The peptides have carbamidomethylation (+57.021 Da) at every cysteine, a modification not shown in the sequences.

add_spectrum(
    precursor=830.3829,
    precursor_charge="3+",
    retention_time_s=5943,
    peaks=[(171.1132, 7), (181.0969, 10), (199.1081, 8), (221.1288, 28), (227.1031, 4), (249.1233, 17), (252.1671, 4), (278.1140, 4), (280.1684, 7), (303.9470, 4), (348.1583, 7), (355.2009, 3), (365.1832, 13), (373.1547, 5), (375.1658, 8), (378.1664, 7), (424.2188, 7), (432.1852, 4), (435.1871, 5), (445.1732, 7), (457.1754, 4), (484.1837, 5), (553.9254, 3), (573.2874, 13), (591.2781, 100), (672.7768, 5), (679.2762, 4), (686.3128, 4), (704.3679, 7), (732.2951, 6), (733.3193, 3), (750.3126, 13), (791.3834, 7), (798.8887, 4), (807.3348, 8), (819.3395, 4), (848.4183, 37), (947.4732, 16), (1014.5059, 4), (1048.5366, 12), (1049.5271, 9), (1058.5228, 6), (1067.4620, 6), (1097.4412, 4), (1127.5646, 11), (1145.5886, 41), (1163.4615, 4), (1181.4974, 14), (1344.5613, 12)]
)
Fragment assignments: 365.1832 y2, 591.2781 y4, 704.3679 y5, 791.3834 y6, 848.4183 y7, 947.4732 y8, 1048.5366 y9, 1145.5886 y10, 573.2874 y10²⁺, 249.1233 b2, 378.1664 b3, 435.1871 b4, 679.2762 b6, 750.3126 b7, 807.3348 b8, 1067.4620 b10, 1181.4974 b11, 1344.5613 b12, 348.1583 y2-NH3, 1127.5646 y10-H2O, 686.3128 b7-CH4SO, 732.2951 b7-H2O, 221.1288 a2, 171.1132 int(PT-CO), 181.0969 int(PT-H2O), 199.1081 int(PT), 227.1031 int(PE), 278.1140 int(YN), 355.2009 int(PTVG), 373.1547 int(GPM(+15.99)A), 375.1658 int(PYN), 432.1852 int(GPYN), 445.1732 int(PEW(+31.99))
Candidate sequences:
- TFEGPM(+15.99)AGPYNYPTVGSIPEW(+31.99)K, probability 85%
PTMs: oxidation on M6 and dioxidation on W21
Elemental formula: C114H161N25O36S
Calculated monoisotopic mass: 2488.1257 Da
Bond coverage: 16 of 21
Protein: Uncharacterized protein (RvY_14811-1, A0A1D1VWA5)
Position in protein: 35-56
Taxon: Ramazzottius varieornatus
Neutral mass: 2488.127 Da
Residues whose order the peaks leave open: T1-F2, P5-M6, P9-Y10, P19-E20, W21-K22

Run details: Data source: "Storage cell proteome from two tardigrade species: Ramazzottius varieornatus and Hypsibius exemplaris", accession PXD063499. Organisms in this study: Ramazzottius varieornatus and Hypsibius exemplaris. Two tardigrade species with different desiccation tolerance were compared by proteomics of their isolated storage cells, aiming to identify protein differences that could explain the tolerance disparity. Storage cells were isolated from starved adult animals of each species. The sample: material: storage cells; treatment: starved 48 h. Cleavage enzyme: trypsin. Measured on Orbitrap Exploris 480 (HCD).